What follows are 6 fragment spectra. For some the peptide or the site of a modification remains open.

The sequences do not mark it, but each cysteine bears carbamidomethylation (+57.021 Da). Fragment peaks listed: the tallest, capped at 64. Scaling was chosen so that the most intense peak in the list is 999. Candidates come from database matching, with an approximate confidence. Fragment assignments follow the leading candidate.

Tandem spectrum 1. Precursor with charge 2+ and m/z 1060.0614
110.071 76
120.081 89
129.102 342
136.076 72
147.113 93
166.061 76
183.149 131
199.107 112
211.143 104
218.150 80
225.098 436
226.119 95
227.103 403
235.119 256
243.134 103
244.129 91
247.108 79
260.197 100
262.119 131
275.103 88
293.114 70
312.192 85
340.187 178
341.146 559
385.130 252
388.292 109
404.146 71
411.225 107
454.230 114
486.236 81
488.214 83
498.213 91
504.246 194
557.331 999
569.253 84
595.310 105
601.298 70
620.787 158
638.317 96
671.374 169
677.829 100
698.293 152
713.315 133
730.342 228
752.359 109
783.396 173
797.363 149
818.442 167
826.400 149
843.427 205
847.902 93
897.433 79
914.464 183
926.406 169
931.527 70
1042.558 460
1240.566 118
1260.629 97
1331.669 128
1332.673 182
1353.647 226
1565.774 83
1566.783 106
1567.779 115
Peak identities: none
Peptide matches: no reliable match

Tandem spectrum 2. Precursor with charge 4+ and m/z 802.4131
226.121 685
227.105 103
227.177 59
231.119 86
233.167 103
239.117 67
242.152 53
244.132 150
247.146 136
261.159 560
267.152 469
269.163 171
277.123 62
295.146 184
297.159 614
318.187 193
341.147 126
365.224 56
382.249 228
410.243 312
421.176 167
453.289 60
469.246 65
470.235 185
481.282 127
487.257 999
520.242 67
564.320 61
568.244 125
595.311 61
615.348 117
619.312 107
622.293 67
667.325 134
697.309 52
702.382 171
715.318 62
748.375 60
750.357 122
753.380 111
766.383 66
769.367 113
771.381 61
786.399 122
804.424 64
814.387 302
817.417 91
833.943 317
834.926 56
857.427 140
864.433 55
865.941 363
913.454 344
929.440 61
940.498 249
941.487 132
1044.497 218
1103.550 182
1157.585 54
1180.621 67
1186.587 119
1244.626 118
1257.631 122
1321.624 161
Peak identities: y2 = 261.159, y4 = 487.257, y4^2+ = 244.132, y5 = 615.348, y6 = 702.382, y8 = 940.498, y9 = 1103.550, y11 = 1321.624, y13^2+ = 753.380, y15^2+ = 817.417, y16^2+ = 865.941, b2 = 295.146, b5 = 568.244, b6 = 715.318, b7 = 814.387, b8 = 913.454, b9 = 1044.497, b10 = 1157.585, y4-H2O = 469.246, y4-NH3 = 470.235, y7-NH3 = 786.399, y10-CH4SO = 1186.587, y11-CH4SO = 1257.631, y16-CH4SO^2+ = 833.943, y16-NH3^2+ = 857.427, b6-H2O = 697.309, a2 = 267.152, int PGA = 226.121, int PE = 227.105, int VM = 231.119, int HT = 239.117, int FV = 247.146, int EF = 277.123, int PGAA = 297.159, int IFG = 318.187, int PEN = 341.147, int PGAAL = 410.243, int FSGE = 421.176, int PGAALA = 481.282, y8 13C = 941.487
Peptide matches: {"FFSGEFVVMIFGLPGAALAM(ox)YHTSKPENK at M+2": "99%"}

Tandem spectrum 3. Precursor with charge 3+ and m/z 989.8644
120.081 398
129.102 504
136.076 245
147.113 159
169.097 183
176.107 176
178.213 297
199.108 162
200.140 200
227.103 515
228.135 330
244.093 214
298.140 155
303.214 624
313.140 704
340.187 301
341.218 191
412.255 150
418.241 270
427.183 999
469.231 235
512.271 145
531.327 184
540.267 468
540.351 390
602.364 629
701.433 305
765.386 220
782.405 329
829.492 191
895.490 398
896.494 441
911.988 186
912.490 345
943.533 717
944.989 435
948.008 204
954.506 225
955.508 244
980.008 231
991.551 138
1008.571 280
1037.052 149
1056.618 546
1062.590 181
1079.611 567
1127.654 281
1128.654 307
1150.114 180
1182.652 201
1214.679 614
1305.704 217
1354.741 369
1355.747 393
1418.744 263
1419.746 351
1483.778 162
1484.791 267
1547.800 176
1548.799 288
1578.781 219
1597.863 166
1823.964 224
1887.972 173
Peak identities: y1 = 147.113, y2 = 303.214, y3 = 418.241, y4 = 531.327, y5 = 602.364, y6 = 701.433, y7 = 829.492, y8 = 943.533, y9 = 1056.618, y10 = 1127.654, y11 = 1214.679, y13 = 1418.744, y14 = 1547.800, y21^2+ = 1150.114, y1-H2O = 129.102, y13-CH4SO = 1354.741, y14-CH4SO = 1483.778, y14-H2O^2+ = 765.386, int APE = 298.140, int PEL = 340.187, int QVAI = 412.255, int PELE = 469.231, y10 13C = 1128.654, y13-CH4SO 13C = 1355.747, y13 13C = 1419.746, y14-CH4SO 13C = 1484.791, y14 13C = 1548.799
Peptide matches: {"AIENIKN(deam)IIAPELEGM(ox)SALNQVAIDRK": "70%", "AIEN(deam)IKNIIAPELEGM(ox)SALNQVAIDRK": "15%", "AIENIKNIIAPELEGM(ox)SALNQVAIDRK at M+1": "10%"}

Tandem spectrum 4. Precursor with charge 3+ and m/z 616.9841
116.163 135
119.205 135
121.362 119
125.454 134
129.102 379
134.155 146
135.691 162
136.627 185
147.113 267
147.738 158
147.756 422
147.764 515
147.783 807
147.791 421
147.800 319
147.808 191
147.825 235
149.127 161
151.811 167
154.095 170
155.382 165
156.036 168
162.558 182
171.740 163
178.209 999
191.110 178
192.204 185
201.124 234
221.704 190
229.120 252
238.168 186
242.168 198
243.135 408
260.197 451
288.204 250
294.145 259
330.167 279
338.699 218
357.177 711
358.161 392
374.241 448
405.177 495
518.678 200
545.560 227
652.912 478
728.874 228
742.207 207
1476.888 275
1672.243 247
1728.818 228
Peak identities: none
Peptide matches: no confident match

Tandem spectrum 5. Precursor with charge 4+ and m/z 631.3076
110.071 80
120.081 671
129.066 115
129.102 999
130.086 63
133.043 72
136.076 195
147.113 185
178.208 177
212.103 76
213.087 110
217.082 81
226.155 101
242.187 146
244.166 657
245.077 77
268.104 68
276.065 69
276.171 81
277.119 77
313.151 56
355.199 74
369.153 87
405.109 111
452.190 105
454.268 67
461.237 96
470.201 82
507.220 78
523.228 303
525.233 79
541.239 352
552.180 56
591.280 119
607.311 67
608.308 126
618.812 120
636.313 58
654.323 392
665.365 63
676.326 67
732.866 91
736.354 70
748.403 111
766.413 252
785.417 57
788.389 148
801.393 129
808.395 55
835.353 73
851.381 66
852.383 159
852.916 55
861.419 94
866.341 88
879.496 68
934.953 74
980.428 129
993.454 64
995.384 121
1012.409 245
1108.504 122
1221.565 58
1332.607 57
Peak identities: y1 = 147.113, y2 = 244.166, y5 = 607.311, y6 = 736.354, y7 = 851.381, y8 = 980.428, y10^2+ = 618.812, y11^2+ = 676.326, y12^2+ = 732.866, y14^2+ = 861.419, y15^2+ = 934.953, y1-H2O = 129.102, y1-NH3 = 130.086, y2-H2O = 226.155, y3-H2O = 355.199, y13-NH3^2+ = 788.389, int ALFE = 461.237, imm H = 110.071, imm F = 120.081, imm Y = 136.076, y5 13C = 608.308, y7 13C = 852.383
Peptide matches: {"(ac)-SHTTALFEQLDKKEDEAYEPK at M+1": "99%"}

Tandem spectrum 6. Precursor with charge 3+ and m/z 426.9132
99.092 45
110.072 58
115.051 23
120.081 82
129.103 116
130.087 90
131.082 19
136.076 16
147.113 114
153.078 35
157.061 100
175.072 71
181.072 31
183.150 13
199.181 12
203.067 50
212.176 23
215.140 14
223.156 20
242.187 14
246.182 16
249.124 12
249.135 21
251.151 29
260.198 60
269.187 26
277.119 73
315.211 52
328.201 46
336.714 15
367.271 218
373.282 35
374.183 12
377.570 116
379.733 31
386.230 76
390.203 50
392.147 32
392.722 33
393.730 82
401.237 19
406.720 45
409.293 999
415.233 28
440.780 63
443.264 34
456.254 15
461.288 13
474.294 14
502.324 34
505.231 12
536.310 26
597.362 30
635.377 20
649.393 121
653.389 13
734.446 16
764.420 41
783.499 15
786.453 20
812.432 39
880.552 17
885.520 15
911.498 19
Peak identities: none
Peptide matches: no peptide assigned

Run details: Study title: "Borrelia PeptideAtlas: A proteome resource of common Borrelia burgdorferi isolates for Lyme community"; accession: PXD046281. Taxon: Borreliella burgdorferi.